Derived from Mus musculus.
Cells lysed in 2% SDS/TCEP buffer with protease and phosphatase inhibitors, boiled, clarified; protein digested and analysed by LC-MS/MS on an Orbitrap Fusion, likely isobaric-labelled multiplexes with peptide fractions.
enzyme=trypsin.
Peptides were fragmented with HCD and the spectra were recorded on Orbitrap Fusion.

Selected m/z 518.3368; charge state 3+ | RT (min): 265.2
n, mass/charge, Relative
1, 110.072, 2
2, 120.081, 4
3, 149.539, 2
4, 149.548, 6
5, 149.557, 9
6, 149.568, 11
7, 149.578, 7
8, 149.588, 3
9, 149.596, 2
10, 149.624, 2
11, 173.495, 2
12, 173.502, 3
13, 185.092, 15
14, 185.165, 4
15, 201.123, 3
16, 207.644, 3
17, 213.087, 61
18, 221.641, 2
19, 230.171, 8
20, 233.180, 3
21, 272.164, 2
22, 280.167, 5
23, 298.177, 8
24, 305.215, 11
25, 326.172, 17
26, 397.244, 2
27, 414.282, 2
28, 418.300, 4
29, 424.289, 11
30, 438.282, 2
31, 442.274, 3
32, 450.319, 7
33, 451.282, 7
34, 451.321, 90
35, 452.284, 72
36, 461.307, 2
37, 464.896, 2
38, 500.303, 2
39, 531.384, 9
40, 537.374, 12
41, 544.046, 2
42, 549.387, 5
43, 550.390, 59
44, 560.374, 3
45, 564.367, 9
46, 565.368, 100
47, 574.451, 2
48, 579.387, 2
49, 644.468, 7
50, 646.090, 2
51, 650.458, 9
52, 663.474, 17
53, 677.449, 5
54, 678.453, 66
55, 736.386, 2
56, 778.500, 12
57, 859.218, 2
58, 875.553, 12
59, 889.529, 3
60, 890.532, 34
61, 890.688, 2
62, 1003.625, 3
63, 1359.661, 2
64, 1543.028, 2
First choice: (+304.21)-FIIPDIVK(+304.21) [99%]
Mods: a TMTpro tag on the N-terminus and a TMTpro tag on K8
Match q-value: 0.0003
Protein match: L-lactate dehydrogenase (Ldha, Q3TCI7)
Residues: 119-126
Organism: Mus musculus
Observed mass: 1551.989 Da
Peak labels:
y1 451.321
y2 550.390
y3 663.474
y4 778.500
y5 875.553
y5^2 438.282
b1 452.284
b2 565.368
b3 678.453
b5 890.532
b6 1003.625
a1 424.289
a2 537.374
a3 650.458
int(PD-CO) 185.092
int(PD) 213.087
int(IPD) 326.172
F immonium 120.081
tag ion 305.215